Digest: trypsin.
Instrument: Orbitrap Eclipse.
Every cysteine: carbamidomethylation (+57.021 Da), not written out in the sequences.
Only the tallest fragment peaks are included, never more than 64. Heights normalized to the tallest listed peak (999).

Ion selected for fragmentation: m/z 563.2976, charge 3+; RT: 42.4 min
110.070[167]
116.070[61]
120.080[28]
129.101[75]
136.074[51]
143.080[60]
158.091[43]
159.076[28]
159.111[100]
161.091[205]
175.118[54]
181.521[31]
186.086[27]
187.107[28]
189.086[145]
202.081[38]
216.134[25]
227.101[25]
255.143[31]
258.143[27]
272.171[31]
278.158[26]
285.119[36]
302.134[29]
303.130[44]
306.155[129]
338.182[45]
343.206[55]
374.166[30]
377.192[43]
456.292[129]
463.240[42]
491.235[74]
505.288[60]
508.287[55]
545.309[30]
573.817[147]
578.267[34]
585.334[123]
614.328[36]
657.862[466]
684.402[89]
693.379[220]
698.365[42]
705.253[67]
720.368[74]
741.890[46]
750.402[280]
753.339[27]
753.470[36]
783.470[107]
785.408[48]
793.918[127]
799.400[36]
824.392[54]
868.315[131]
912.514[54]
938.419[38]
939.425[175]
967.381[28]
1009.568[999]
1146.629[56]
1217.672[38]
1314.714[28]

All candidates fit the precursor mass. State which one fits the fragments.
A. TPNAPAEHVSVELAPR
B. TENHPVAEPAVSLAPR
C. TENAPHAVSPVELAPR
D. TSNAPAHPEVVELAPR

D = TSNAPAHPEVVELAPR.

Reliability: high
Marked peaks: 110.070 [H immonium], 158.091 [y1-NH3], 161.091 [a2], 175.118 [y1], 186.086 [internal NA], 189.086 [b2], 202.081 [internal SN], 227.101 [internal PE], 255.143 [y2-NH3], 272.171 [y2], 285.119 [b3-H2O], 303.130 [b3], 306.155 [internal PAH], 343.206 [y3], 374.166 [b4], 377.192 [internal APAH], 456.292 [y4], 505.288 [y9^2], 573.817 [y10^2], 585.334 [y5], 657.862 [y12^2], 684.402 [y6], 693.379 [y13^2], 741.890 [y14-NH3^2], 750.402 [y14^2], 783.470 [y7], 785.408 [y15-NH3^2], 793.918 [y15^2], 912.514 [y8], 1009.568 [y9], 1146.629 [y10], 1217.672 [y11], 1314.714 [y12]